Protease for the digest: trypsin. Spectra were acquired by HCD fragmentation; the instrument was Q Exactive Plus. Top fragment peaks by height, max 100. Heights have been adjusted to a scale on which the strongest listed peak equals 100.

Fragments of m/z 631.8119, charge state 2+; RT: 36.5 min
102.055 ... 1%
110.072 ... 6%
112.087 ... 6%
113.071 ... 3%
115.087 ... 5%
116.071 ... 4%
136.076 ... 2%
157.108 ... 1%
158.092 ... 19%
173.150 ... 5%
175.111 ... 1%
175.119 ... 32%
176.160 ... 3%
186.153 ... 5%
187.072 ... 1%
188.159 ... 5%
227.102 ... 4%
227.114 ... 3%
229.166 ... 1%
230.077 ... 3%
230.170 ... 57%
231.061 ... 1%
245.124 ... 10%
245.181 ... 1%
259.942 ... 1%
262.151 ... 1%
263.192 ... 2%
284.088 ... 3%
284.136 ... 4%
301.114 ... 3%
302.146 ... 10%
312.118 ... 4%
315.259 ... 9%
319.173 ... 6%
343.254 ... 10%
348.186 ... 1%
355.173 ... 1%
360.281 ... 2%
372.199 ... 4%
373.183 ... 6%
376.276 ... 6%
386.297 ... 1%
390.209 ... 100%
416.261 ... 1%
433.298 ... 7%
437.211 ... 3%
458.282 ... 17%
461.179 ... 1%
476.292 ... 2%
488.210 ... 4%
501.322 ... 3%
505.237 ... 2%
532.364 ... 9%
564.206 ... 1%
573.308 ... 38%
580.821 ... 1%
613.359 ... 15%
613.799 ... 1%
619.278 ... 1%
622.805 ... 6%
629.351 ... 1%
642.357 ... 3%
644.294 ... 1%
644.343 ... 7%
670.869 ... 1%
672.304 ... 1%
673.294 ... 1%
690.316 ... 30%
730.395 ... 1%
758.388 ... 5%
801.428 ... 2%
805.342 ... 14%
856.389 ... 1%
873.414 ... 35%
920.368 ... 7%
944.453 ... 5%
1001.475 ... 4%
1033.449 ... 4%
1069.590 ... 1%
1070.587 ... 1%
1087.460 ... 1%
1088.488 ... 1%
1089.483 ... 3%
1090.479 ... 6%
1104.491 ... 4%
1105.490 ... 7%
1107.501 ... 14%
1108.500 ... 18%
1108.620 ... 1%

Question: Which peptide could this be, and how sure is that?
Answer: (+229.16)-LDDANDAGSR [very high, 99%]

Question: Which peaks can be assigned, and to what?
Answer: y1+ +R 175.119 | y2+ +S 262.151 | y3+ +G 319.173 | y4+ +A 390.209 | y5+ +D 505.237 | y6+ +N 619.278 | y7+ +A 690.316 | y8+ +D 805.342 | y9+ +D 920.368 | b1+ +(+229.16)-L 343.254 | b2+ +D 458.282 | b3+ +D 573.308 | b4+ +A 644.343 | b5+ +N 758.388 | b6+ +D 873.414 | b7+ +A 944.453 | b8+ +G 1001.475 | y1-H2O+ 157.108 | y1-NH3+ 158.092 | y2-NH3+ 245.124 | y3-NH3+ 302.146 | y4-H2O+ 372.199 | y4-NH3+ 373.183 | y5-NH3+ 488.210 | y7-H2O+ 672.304 | y7-NH3+ 673.294 | b6-NH3+ 856.389 | a1+ 315.259 | a5+ 730.395 | p-H2O++ 622.805 | internal DA 187.072 | internal ND 230.077 | internal DD 231.061 | internal DAN 301.114 | R-NH3 immonium 112.087 | tag ion 230.170